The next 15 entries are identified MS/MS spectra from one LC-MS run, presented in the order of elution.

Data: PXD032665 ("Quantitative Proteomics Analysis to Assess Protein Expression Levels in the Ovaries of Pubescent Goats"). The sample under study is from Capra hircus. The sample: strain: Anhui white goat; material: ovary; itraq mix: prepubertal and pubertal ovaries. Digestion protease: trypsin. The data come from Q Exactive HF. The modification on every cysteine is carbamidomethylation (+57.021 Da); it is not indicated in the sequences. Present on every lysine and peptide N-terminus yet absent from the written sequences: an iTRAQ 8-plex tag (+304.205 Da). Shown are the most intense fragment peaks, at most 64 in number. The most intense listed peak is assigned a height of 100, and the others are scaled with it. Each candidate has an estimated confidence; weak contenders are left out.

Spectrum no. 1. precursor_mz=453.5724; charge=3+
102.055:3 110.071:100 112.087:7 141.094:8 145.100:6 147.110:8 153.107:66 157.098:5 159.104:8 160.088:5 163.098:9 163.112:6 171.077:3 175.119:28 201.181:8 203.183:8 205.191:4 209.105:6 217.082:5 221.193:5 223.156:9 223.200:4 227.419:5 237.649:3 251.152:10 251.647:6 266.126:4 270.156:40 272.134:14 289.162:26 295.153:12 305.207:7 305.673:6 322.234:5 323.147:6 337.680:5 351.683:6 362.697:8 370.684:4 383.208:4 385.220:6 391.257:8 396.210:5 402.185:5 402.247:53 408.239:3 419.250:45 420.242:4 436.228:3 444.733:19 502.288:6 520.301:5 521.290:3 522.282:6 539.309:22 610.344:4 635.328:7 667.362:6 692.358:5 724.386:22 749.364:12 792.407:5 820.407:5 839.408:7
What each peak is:
y1 +R: 175.119
y2 +N: 289.162
y3 +L: 402.247
y4 +H: 539.309
y4++: 270.156
y5 +A: 610.344
y5++: 305.673
y6 +G: 667.362
y7 +G: 724.386
y7++: 362.697
y8 +D: 839.408
b1 +N: 419.250
b2 +T: 520.301
b3 +D: 635.328
b4 +G: 692.358
b5 +G: 749.364
b6 +A: 820.407
y2-NH3: 272.134
y3-NH3: 385.220
y4-H2O: 521.290
y4-NH3: 522.282
b2-H2O: 502.288
a1: 391.257
internal-AH: 209.105
internal-TD: 217.082
internal-HL-CO: 223.156
internal-HL: 251.152
internal-GAH: 266.126
internal-GGAH: 323.147
internal-AHLN: 436.228
Imm-H: 110.071
Imm-R-NH3: 112.087
Call: NTDGGAHLNR
Reliability: 99%

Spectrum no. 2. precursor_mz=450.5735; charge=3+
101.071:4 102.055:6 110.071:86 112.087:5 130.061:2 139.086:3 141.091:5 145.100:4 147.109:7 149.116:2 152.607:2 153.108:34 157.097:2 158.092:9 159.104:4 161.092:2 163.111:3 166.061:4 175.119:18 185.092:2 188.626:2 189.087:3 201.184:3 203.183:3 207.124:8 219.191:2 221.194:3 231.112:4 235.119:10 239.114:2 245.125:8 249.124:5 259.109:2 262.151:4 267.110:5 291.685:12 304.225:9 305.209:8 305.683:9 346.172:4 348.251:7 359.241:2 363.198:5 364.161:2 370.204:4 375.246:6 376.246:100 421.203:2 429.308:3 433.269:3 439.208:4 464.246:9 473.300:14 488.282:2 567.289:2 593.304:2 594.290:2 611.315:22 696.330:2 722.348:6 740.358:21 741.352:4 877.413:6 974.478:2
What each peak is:
y1 +R: 175.119
y2 +S: 262.151
y3 +T: 363.198
y4 +T: 464.246
y5 +F: 611.315
y6 +E: 740.358
y7 +H: 877.413
y7++: 439.208
y8 +P: 974.478
b1 +A: 376.246
b2 +P: 473.300
b3++ +H: 305.683
b4++ +E: 370.204
y1-NH3: 158.092
y2-NH3: 245.125
y3-NH3: 346.172
y5-H2O: 593.304
y5-NH3: 594.290
y6-H2O: 722.348
a1: 348.251
internal-TS-CO: 161.092
internal-TS: 189.087
internal-PH-CO: 207.124
internal-FT-H2O: 231.112
internal-PH: 235.119
internal-HE-CO: 239.114
internal-FT: 249.124
internal-HE: 267.110
internal-PHE: 364.161
Imm-E: 102.055
Imm-H: 110.071
Imm-R-NH3: 112.087
Call: APHEFTTSR
Reliability: 99%

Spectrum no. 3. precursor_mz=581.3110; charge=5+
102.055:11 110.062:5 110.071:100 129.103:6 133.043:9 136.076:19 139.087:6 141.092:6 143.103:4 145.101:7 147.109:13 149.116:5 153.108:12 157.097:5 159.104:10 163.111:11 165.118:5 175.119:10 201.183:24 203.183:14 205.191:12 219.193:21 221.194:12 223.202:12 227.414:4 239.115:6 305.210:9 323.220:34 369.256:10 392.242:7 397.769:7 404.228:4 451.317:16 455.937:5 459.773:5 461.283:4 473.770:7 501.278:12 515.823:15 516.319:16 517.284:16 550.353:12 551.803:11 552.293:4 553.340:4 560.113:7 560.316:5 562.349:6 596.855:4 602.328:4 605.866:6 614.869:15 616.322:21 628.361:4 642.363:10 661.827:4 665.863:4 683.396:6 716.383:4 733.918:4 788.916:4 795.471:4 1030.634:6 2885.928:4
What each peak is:
y1 +R: 175.119
y3 +TQ: 404.228
y4 +P: 501.278
y6 +PK: 1030.634
y6++: 515.823
b1++ +K: 369.256
b2++ +G: 397.769
b5++ +VTE: 562.349
b6++ +C: 642.363
b5-H2O++: 553.340
Imm-E: 102.055
Imm-H: 110.071
Imm-C(cam): 133.043
Imm-Y: 136.076
Call: KGVTECYECHPKPTQR
Reliability: 99%

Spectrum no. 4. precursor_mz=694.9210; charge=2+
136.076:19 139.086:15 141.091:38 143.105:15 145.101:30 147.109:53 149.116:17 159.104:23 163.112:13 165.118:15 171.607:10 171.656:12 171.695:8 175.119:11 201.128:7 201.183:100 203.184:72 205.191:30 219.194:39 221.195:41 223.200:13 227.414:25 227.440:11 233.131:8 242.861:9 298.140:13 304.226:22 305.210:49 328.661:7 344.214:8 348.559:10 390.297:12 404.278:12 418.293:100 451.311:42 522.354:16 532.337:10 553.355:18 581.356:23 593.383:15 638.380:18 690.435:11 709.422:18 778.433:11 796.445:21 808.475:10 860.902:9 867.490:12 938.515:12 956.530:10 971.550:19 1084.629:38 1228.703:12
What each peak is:
y1 +K: 451.311
y2 +A: 522.354
y3 +A: 593.383
y6 +GAS: 808.475
y7 +Y: 971.550
b1 +L: 418.293
b2 +Y: 581.356
b3 +G: 638.380
b4 +A: 709.422
b5 +S: 796.445
b6 +A: 867.490
b7 +A: 938.515
b5-H2O: 778.433
a1: 390.297
a2: 553.355
Imm-Y: 136.076
cleaved tag: 305.210
Call: LYGASAAK
Reliability: 99%

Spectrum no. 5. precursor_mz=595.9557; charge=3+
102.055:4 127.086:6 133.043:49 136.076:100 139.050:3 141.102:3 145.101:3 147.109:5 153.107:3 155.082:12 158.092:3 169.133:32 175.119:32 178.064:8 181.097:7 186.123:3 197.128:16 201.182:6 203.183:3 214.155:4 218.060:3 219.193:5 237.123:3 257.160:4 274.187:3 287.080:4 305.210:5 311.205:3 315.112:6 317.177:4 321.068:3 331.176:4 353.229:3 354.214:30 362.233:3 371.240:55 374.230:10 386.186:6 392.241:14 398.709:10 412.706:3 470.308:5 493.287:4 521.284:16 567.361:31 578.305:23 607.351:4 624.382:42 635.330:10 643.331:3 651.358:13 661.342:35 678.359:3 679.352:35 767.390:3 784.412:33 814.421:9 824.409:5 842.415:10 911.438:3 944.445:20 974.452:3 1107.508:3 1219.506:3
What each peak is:
y1 +R: 175.119
y2 +V: 274.187
y3 +P: 371.240
y3++: 186.123
y4 +V: 470.308
y5 +P: 567.361
y6 +G: 624.382
y7 +C: 784.412
y8 +C: 944.445
y9 +Y: 1107.508
b1 +S: 392.241
b2 +E: 521.284
b3 +G: 578.305
b4 +T: 679.352
b5 +Y: 842.415
b8 +CCG: 1219.506
y1-NH3: 158.092
y2-NH3: 257.160
y3-H2O: 353.229
y3-NH3: 354.214
y6-NH3: 607.351
y7-NH3: 767.390
b4-H2O: 661.342
b5-H2O: 824.409
a2: 493.287
a4: 651.358
a5: 814.421
internal-GP-CO: 127.086
internal-GP: 155.082
internal-PV-CO: 169.133
internal-PV: 197.128
internal-CG: 218.060
internal-CGP: 315.112
internal-CC: 321.068
Imm-E: 102.055
Imm-C(cam): 133.043
Imm-Y: 136.076
cleaved tag: 305.210
Call: SEGTYCCGPVPVR
Reliability: 99%

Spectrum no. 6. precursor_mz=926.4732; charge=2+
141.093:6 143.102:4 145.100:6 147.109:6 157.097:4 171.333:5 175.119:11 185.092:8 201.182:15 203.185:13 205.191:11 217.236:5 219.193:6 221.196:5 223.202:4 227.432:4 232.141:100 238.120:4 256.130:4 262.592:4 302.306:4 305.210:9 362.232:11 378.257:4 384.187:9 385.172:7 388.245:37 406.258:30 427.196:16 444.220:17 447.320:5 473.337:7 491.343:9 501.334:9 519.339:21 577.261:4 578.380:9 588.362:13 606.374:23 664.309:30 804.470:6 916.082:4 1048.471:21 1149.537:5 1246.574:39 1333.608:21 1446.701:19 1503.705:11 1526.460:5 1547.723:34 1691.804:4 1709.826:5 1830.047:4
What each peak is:
y1 +R: 175.119
y2 +G: 232.141
y4 +PD: 444.220
y6 +GY: 664.309
y10: 1048.471
y11 +T: 1149.537
y12 +P: 1246.574
y13 +S: 1333.608
y14 +L: 1446.701
b1 +T: 406.258
b2 +L: 519.339
b3 +S: 606.374
b5 +PT: 804.470
y4-NH3: 427.196
b2-H2O: 501.334
b3-H2O: 588.362
a2: 491.343
a3: 578.380
internal-SP-CO: 157.097
internal-SP: 185.092
internal-PSA-H2O: 238.120
internal-PSA: 256.130
internal-PSAE: 385.172
cleaved tag: 305.210
Call: TLSPTPSAEGYPDGR
Reliability: 99%

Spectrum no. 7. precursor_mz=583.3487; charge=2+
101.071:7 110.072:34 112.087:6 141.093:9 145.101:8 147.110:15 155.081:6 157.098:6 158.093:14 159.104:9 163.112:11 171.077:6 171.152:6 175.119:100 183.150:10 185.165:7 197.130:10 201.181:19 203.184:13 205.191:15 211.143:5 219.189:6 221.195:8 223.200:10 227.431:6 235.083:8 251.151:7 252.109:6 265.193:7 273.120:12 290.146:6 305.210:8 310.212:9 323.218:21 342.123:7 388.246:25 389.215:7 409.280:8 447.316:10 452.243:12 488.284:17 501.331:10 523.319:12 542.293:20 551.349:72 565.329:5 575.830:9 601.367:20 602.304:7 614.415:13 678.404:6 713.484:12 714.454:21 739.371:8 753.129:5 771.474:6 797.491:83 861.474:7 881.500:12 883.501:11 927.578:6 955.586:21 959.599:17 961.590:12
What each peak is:
y1 +R: 175.119
y2 +D: 290.146
y3 +V: 389.215
y4 +V: 488.284
y5 +L: 601.367
y6 +I: 714.454
b1 +M[+15.9949]: 452.243
b2 +I: 565.329
y1-NH3: 158.093
y2-NH3: 273.120
b2-CH4SO: 501.331
b3-CH4SO: 614.415
b4-CH4SO: 713.484
b6-CH4SO: 927.578
precursor-CH4SO++: 551.349
Imm-R-NH3: 112.087
Call: M[+15.9949]ILVVDR
Reliability: 99%

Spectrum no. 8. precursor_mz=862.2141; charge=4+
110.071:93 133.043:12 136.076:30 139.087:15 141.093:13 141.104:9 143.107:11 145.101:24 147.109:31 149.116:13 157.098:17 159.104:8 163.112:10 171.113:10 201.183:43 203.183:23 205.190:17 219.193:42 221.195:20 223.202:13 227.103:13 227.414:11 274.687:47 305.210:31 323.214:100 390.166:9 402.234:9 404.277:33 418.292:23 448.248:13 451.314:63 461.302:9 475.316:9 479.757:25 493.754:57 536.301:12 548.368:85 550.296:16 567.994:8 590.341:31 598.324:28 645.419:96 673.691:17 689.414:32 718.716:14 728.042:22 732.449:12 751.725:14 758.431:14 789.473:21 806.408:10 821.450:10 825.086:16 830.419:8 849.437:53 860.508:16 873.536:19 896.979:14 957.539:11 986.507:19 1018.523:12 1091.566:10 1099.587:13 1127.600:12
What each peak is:
y1 +K: 451.314
y2 +P: 548.368
y2++: 274.687
y3 +P: 645.419
y3++: 323.214
y4 +S: 732.449
y5 +G: 789.473
y6 +A: 860.508
b1 +V: 404.277
b2 +G: 461.302
b3 +E: 590.341
b4 +V: 689.414
b5 +C: 849.437
b6 +H: 986.507
b6++: 493.754
b7 +I: 1099.587
b7++: 550.296
b10++ +TCK: 896.979
b10+++: 598.324
b12+++ +PE: 673.691
b13++ +Y: 1091.566
b13+++: 728.042
b14+++ +A: 751.725
b16+++ +YG: 825.086
a5: 821.450
internal-GL: 171.113
internal-PE: 227.103
internal-PEY: 390.166
Imm-H: 110.071
Imm-C(cam): 133.043
Imm-Y: 136.076
cleaved tag: 305.210
Call: VGEVCHITCKPEYAYGLAGSPPK
Reliability: 99%

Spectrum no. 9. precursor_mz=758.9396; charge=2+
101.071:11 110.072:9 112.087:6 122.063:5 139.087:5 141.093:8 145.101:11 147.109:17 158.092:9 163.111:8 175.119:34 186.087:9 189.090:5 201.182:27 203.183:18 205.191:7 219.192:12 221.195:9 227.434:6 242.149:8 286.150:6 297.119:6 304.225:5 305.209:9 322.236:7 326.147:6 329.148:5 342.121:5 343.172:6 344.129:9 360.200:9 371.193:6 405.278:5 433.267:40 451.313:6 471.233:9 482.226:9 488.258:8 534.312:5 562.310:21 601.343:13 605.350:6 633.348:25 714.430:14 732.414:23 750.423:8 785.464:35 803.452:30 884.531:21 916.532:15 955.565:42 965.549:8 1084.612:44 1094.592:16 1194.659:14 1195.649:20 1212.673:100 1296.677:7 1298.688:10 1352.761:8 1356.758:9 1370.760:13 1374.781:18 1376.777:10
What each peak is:
y1 +R: 175.119
y3 +GQ: 360.200
y4 +Q: 488.258
y5 +L: 601.343
y6 +L: 714.430
y7 +A: 785.464
y8 +V: 884.531
y9 +A: 955.565
y10 +E: 1084.612
b1 +Q: 433.267
b2 +E: 562.310
b3 +A: 633.348
b4 +V: 732.414
b5 +A: 803.452
b6 +L: 916.532
y1-NH3: 158.092
y2-NH3: 286.150
y3-NH3: 343.172
y4-NH3: 471.233
a1: 405.278
a2: 534.312
a3: 605.350
precursor-NH3++: 750.423
internal-QG: 186.087
internal-LQ: 242.149
internal-EAVA: 371.193
Imm-Q: 101.071
Imm-R-NH3: 112.087
Call: QEAVALLQGQR
Reliability: 99%

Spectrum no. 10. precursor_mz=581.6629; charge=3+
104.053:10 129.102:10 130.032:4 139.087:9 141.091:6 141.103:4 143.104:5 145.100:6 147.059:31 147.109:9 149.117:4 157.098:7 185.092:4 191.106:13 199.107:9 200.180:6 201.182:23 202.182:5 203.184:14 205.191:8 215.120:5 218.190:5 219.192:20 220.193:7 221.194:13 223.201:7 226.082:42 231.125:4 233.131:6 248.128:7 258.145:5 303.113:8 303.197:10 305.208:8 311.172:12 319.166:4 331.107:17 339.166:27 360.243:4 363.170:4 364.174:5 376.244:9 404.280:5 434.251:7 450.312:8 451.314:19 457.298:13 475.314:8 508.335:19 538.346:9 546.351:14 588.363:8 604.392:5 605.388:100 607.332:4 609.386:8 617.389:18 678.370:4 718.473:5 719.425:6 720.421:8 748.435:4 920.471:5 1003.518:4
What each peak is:
y1 +K: 451.314
y2 +S: 538.346
y3 +A: 609.386
b1 +A: 376.244
b2 +V: 475.314
b3 +A: 546.351
b4 +A: 617.389
b5 +M: 748.435
b7 +GD: 920.471
b8-H2O: 1003.518
Imm-M: 104.053
cleaved tag: 305.208
Call: AVAAMGDTLASK
Reliability: 90%

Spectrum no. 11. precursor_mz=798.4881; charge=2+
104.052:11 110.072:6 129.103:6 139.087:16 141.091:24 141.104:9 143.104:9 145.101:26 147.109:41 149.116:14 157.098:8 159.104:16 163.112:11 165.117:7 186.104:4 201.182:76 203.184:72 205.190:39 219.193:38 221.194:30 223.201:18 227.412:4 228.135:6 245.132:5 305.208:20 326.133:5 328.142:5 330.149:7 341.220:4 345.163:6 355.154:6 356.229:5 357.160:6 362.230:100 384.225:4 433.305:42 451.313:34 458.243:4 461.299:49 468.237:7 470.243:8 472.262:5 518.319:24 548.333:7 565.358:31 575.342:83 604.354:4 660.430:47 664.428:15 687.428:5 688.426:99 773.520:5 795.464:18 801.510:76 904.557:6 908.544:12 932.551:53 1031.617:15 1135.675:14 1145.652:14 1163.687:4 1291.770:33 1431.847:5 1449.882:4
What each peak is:
y1 +K: 451.313
y2 +N: 565.358
y3 +V: 664.428
y4 +M: 795.464
y5 +I: 908.544
y8 +GGI: 1135.675
b1 +G: 362.230
b2 +V: 461.299
b3 +G: 518.319
b4 +G: 575.342
b5 +I: 688.426
b6 +I: 801.510
b7 +M: 932.551
b8 +V: 1031.617
b9 +N: 1145.652
y2-NH3: 548.333
a2: 433.305
a5: 660.430
a7: 904.557
internal-VG-CO: 129.103
internal-VG: 157.098
internal-GGI: 228.135
internal-IM: 245.132
internal-IMVN: 458.243
Imm-M: 104.052
cleaved tag: 305.208
Call: GVGGIIMVNK
Reliability: 99%

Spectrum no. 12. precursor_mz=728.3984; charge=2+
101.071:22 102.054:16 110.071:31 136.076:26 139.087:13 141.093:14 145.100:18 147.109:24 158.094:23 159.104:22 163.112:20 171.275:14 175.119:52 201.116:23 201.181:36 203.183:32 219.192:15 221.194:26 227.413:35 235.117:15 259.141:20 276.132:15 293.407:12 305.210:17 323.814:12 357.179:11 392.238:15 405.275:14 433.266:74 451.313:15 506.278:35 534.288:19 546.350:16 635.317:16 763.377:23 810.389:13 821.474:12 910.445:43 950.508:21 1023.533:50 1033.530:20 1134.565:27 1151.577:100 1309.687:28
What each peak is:
y1 +R: 175.119
y4 +VMT: 506.278
y5 +E: 635.317
y6 +Q: 763.377
y7 +F: 910.445
y8 +L: 1023.533
b1 +Q: 433.266
b2 +L: 546.350
b4 +FQ: 821.474
b5 +E: 950.508
y1-NH3: 158.094
y2-NH3: 259.141
a1: 405.275
internal-QEV: 357.179
Imm-Q: 101.071
Imm-E: 102.054
cleaved tag: 305.210
Call: QLFQEVMTR
Reliability: 99%

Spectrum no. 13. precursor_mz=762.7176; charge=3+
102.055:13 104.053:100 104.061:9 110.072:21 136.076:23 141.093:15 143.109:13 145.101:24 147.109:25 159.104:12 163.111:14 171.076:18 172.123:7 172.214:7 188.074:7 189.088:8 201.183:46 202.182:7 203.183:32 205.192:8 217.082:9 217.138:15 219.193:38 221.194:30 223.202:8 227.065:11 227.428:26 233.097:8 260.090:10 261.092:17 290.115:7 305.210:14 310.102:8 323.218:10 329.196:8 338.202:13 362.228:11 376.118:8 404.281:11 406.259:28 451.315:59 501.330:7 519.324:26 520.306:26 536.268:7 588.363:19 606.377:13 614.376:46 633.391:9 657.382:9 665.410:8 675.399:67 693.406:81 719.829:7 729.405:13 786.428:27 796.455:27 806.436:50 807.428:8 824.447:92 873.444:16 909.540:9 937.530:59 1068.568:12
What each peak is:
y1 +K: 451.315
y2 +Y: 614.376
y3 +D: 729.405
y4 +G: 786.428
b1 +T: 406.259
b3 +LS: 606.377
b4 +S: 693.406
b5 +M: 824.447
b6 +I: 937.530
b7 +M: 1068.568
y7-H2O++: 536.268
b2-H2O: 501.330
b3-H2O: 588.363
b4-H2O: 675.399
b5-H2O: 806.436
a4: 665.410
a5: 796.455
a6: 909.540
internal-TS-H2O: 171.076
internal-TS: 189.088
internal-DT: 217.082
internal-ME-CO: 233.097
internal-ME: 261.092
internal-MED: 376.118
Imm-E: 102.055
Imm-M: 104.053
Imm-Y: 136.076
cleaved tag: 305.210
Call: TLSSMIMEDTSGDYK
Reliability: 99%

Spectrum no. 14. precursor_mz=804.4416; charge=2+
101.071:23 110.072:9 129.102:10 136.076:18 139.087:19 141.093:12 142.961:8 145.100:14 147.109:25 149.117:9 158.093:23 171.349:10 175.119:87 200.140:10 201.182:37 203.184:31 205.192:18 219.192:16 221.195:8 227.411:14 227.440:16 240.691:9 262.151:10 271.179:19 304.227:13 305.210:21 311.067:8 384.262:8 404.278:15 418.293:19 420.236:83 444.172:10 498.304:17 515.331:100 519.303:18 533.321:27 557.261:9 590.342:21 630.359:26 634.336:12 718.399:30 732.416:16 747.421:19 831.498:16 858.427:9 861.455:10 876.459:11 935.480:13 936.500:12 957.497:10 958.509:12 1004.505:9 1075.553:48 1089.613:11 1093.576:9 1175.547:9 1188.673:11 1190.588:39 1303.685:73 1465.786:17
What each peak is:
y1 +R: 175.119
y5: 634.336
y6 +I: 747.421
y7 +E: 876.459
y8 +Q: 1004.505
y9 +A: 1075.553
y10 +D: 1190.588
b1 +I: 418.293
b2 +D: 533.321
b4 +AQ: 732.416
b5 +E: 861.455
y1-NH3: 158.093
y2-NH3: 271.179
internal-DAQE: 444.172
Imm-Q: 101.071
cleaved tag: 305.210
Call: IDAQEIMQSLR
Reliability: 99%

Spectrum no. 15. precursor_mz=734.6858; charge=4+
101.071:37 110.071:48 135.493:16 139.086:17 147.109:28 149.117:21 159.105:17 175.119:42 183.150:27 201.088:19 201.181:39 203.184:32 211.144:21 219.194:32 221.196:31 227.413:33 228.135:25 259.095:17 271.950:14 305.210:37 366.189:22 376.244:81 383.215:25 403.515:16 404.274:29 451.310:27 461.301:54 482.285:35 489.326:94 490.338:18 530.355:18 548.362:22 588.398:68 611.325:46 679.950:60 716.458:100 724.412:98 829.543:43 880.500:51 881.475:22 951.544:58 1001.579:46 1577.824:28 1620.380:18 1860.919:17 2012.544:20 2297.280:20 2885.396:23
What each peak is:
y1 +R: 175.119
y3 +HA: 383.215
y4 +V: 482.285
y5 +E: 611.325
y6 +L: 724.412
y8 +GV: 880.500
y9 +A: 951.544
y15: 1577.824
b1 +A: 376.244
b2 +L: 489.326
b3 +V: 588.398
b4 +Q: 716.458
b5 +L: 829.543
b7++ +PK: 679.950
y3-NH3: 366.189
internal-LP-CO: 183.150
internal-EA: 201.088
internal-LP: 211.144
internal-VQ: 228.135
internal-PK: 530.355
Imm-Q: 101.071
Imm-H: 110.071
cleaved tag: 305.210
Call: ALVQLPKPLSEAEAGVLEVHAR
Reliability: 99%